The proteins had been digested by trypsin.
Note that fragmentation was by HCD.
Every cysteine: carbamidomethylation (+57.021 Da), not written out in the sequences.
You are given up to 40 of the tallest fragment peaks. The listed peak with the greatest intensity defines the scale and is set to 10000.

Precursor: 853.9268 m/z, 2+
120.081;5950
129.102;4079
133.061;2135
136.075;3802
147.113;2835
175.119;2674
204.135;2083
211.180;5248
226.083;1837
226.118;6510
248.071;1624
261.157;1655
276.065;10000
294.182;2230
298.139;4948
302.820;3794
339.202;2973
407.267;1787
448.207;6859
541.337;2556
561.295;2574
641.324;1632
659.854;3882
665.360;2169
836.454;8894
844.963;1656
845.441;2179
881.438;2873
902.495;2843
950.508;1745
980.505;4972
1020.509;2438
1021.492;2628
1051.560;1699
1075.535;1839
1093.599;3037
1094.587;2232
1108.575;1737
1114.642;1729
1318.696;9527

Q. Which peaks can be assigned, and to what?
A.
| m/z | ion |
|---|---|
| 147.113 | y1 |
| 261.157 | y2 |
| 665.360 | y5 |
| 881.438 | y7 |
| 980.505 | y8 |
| 1093.599 | y9 |
| 1318.696 | y11 |
| 659.854 | y11++ |
| 276.065 | b2 |
| 129.102 | y1-H2O |
| 248.071 | a2 |
| 339.202 | int. IPQ |
| 136.075 | Imm-Y |

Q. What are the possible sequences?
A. DCIPQIVTDYLQNK - 99%

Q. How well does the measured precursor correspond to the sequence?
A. Referenced to the computed m/z of 853.9245, the error is +2.6 ppm.